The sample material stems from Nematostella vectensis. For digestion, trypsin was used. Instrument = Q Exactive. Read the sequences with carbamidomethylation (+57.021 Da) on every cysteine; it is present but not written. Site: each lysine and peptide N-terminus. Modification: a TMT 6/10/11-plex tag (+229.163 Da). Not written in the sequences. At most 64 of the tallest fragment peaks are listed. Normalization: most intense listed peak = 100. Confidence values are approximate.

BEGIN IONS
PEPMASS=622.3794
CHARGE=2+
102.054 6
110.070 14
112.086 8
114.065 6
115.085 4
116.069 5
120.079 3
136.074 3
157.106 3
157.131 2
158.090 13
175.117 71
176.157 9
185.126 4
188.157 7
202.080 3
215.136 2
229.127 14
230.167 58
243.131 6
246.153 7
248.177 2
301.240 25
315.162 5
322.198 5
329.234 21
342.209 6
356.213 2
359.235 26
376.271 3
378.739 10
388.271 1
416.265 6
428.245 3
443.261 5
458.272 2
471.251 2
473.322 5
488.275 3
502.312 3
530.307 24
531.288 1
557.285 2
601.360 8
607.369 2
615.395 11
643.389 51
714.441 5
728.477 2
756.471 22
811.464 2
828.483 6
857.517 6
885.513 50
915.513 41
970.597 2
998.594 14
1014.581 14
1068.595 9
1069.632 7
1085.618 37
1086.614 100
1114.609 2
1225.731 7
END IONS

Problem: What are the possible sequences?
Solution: VSNIIELAR
Probability: 99%

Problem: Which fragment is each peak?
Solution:
102.054	imm(E)
112.086	imm(R-NH3)
157.106	y1-H2O
157.131	int LA-CO
158.090	y1-NH3
175.117	y1
185.126	int LA
202.080	int SN
215.136	int IE-CO
229.127	y2-NH3
230.167	intact tag
243.131	int IE
246.153	y2
301.240	a1
315.162	int SNI
329.234	b1
342.209	y3-NH3
356.213	int IIE
359.235	y3
388.271	a2
416.265	b2
428.245	int SNII
471.251	y4-NH3
488.275	y4
502.312	a3
530.307	b3
601.360	y5
615.395	a4
643.389	b4
714.441	y6
728.477	a5
756.471	b5
811.464	y7-NH3
828.483	y7
857.517	a6
885.513	b6
915.513	y8
970.597	a7
998.594	b7
1069.632	b8

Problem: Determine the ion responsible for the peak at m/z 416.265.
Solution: The peak at m/z 416.265 comes from b2, that is, the first 2 residues (VS), charge 1+.

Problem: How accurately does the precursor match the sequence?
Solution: Expected m/z 622.3822; deviation -4.5 ppm.

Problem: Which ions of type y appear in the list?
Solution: y1, y2, y3, y4, y5, y6, y7 and y8.

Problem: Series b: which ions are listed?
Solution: b1, b2, b3, b4, b5, b6, b7 and b8.